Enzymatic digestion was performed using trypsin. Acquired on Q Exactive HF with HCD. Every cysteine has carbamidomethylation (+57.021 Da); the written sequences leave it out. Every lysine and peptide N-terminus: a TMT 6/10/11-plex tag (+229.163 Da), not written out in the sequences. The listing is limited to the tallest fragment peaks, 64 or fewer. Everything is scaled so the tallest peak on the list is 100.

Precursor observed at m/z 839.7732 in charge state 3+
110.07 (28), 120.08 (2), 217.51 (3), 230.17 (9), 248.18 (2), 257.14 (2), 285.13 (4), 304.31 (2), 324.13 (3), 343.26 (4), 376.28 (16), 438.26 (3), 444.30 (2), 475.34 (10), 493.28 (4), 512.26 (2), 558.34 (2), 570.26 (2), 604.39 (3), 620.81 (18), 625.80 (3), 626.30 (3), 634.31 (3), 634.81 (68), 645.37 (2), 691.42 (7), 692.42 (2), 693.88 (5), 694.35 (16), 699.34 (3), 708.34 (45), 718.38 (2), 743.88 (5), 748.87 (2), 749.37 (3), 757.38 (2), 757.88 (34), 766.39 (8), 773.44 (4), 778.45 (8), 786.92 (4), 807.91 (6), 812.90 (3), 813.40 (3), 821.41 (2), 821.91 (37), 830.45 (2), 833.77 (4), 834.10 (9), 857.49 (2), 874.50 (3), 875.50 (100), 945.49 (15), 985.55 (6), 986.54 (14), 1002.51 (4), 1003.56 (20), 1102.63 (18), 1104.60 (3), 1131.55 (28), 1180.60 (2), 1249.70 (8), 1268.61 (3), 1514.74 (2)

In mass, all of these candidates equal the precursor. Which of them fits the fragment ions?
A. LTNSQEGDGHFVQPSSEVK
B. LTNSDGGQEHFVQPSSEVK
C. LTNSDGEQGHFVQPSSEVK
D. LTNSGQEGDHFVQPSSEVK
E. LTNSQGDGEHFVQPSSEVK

E
b and y ions matched: 23 for A, 23 for B, 22 for C, 23 for D and 27 for E.

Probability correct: 0.99
Peak labels: 875.50 is y6, 634.81 is b10^2, 708.34 is b11^2, 821.91 is b13^2, 757.88 is b12^2, 110.07 is imm(H), 1131.55 is b9, 1003.56 is y7, 1102.63 is y8, 376.28 is y1, 945.49 is b7, 986.54 is y7-NH3, 475.34 is y2, 230.17 is intact tag, 834.10 is p-NH3^3, 778.45 is y5, 1249.70 is y9, 691.42 is y4, 985.55 is y7-H2O, 693.88 is y10^2, 1002.51 is b8, 493.28 is y7-H2O^2, 773.44 is b5, 833.77 is p-H2O^3, 343.26 is b1, 285.13 is int(HF), 786.92 is y12^2, 1268.61 is b10, 604.39 is y3, 813.40 is b13-NH3^2, 749.37 is b12-NH3^2, 438.26 is y6^2, 626.30 is b10-NH3^2, 324.13 is int(GEH), 625.80 is b10-H2O^2, 699.34 is b11-H2O^2, 812.90 is b13-H2O^2, 558.34 is b3, 444.30 is b2, 857.49 is y6-H2O, 257.14 is int(HF-CO), 748.87 is b12-H2O^2, 120.08 is imm(F), 1514.74 is b12, 830.45 is b6, 512.26 is int(HFVQ), 645.37 is b4